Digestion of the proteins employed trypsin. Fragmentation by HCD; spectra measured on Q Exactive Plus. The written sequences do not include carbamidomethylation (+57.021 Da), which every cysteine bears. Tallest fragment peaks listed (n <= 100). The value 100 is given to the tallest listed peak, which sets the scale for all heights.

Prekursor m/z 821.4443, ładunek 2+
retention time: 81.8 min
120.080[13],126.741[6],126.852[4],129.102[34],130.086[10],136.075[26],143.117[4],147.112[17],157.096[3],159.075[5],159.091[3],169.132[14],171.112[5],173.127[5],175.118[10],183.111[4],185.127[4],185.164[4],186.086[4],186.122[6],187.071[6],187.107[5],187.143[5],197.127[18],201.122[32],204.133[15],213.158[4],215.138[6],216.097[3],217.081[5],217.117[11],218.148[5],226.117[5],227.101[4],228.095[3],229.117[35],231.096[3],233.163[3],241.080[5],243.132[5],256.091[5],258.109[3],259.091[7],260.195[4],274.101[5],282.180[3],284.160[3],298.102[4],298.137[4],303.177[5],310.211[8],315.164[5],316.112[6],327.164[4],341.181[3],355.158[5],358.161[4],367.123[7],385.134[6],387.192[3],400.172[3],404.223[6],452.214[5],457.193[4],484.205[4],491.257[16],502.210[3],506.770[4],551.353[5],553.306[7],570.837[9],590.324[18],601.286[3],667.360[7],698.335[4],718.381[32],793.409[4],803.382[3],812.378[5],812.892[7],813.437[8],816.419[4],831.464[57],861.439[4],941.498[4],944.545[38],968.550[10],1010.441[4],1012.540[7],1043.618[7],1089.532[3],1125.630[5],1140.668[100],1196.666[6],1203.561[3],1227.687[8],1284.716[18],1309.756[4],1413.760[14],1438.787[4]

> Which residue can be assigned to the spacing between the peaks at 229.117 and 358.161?
Spacing 129.044 -> glutamate (E), residue mass 129.043.

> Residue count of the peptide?
16 residues.

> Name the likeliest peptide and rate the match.
VEEGSPVILQVSTGAR
Match confidence: 0.99

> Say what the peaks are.
175.118 (y1) | 303.177 (y3) | 404.223 (y4) | 491.257 (y5) | 590.324 (y6) | 718.381 (y7) | 831.464 (y8) | 944.545 (y9) | 1043.618 (y10) | 1140.668 (y11) | 570.837 (y11²⁺) | 1227.687 (y12) | 1284.716 (y13) | 1413.760 (y14) | 229.117 (b2) | 358.161 (b3) | 502.210 (b5) | 698.335 (b7) | 387.192 (y4-NH3) | 484.205 (b5-H2O) | 793.409 (b8-H2O) | 201.122 (a2) | 159.075 (internal TG) | 169.132 (internal PV-CO) | 185.164 (internal VI-CO) | 187.071 (internal EG) | 187.107 (internal VS) | 197.127 (internal PV) | 213.158 (internal VI) | 231.096 (internal EE-CO) | 241.080 (internal EE-H2O) | 256.091 (internal EGS-H2O) | 259.091 (internal EE) | 274.101 (internal EGS) | 284.160 (internal SPV) | 298.102 (internal EEG-H2O) | 310.211 (internal PVI) | 315.164 (internal QVS) | 316.112 (internal EEG) | 341.181 (internal GSPV) | 551.353 (internal PVILQ)

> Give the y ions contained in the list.
y1, y3, y4, y5, y6, y7, y8, y9, y10, y11, y12, y13 and y14.

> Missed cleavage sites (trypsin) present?
It has none.